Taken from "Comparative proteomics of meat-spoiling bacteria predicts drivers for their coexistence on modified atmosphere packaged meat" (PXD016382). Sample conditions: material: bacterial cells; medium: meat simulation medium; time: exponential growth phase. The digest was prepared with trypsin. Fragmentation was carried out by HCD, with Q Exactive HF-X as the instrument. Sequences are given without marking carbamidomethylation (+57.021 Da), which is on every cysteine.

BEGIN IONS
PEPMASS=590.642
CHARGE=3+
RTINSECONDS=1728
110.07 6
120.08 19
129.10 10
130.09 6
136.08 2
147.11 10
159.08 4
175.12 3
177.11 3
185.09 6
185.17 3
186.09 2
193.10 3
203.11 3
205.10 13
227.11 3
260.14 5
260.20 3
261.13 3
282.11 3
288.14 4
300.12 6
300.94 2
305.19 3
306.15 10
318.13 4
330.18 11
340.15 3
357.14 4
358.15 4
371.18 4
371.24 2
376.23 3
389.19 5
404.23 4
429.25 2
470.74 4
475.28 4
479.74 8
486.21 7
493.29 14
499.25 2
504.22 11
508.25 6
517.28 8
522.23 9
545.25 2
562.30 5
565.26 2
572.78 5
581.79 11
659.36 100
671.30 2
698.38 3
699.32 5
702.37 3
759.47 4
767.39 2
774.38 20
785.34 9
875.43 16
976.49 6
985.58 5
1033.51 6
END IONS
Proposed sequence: GYHQQGNPEEKEIIK
ID confidence: 99%
Other candidates: -
Modifications: none; Backbone bonds with an ion: 8 of 14; Protein: 4-hydroxy-tetrahydrodipicolinate reductase (dapB, A0AAW9JVA2); Observed mass: 1768.904 Da; Order taken from the database: G1-Y2, Q4-G6, P8-E9, E10-E12
Fragment matches: y1+ = 147.11; y2+ = 260.20; y6+ = 759.47; y8+ = 985.58; y8++ = 493.29; y13+++ = 517.28; b3+ = 358.15; b6+ = 671.30; b7+ = 785.34; b12++ = 699.32; y1-H2O+ = 129.10; y1-NH3+ = 130.09; y6-H2O++ = 371.24; b3-H2O+ = 340.15; a2+ = 193.10; H immonium = 110.07; Y immonium = 136.08
Likely also present: FGTTDPSATQR/2 at m/z 590.79, with y1+ = 175.12; b2+ = 205.10; b3+ = 306.15; y3+ = 404.23; b5+ = 522.23; y5+ = 562.30; y6+ = 659.36; y7+ = 774.38; y8+ = 875.43; y9+ = 976.49; y10+ = 1033.51